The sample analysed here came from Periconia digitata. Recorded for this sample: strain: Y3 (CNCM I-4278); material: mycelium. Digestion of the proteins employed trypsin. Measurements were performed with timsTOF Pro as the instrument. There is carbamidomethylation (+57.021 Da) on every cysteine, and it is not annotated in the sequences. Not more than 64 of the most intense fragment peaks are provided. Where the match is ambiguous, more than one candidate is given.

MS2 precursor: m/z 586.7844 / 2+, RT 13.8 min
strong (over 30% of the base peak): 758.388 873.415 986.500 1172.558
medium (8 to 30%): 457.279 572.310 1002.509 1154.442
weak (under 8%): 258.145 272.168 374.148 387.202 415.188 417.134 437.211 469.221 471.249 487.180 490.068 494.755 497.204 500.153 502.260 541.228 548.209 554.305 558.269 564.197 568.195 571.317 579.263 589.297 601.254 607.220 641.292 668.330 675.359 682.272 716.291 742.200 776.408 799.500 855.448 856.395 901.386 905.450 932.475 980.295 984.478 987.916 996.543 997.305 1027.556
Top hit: GEIDWDGKPR (confidence 0.99)
Modifications: none
Chemical formula: C51H77N15O17
Monoisotopic mass: 1171.5622 Da
Intensity explained: 73%
Bonds covered: 7 of 9
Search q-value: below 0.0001
From protein: Cation/H+ exchanger transmembrane domain-containing protein (PDIGIT_LOCUS10879, A0A9W4ULA0)
Taxon: Periconia digitata
Order not fixed by the main ion series: G7-K8, P9-R10
Fragment ions: y(2)+ at 272.168, b(4)+ at 415.188, internal DWD at 417.134, y(7)++ at 437.211, y(4)+ at 457.279, y(5)-H2O+ at 554.305, y(9)++ at 558.269, y(5)+ at 572.310, b(5)+ at 601.254, b(6)+ at 716.291, y(6)+ at 758.388, y(7)-NH3+ at 856.395, y(7)+ at 873.415, b(8)+ at 901.386, y(8)+ at 986.500, parent+ at 1172.558
Looks chimeric with: AVPETVVDSQK (2+, m/z 586.81): y(6)+ at 675.359, y(7)+ at 776.408, y(8)+ at 905.450, y(9)+ at 1002.509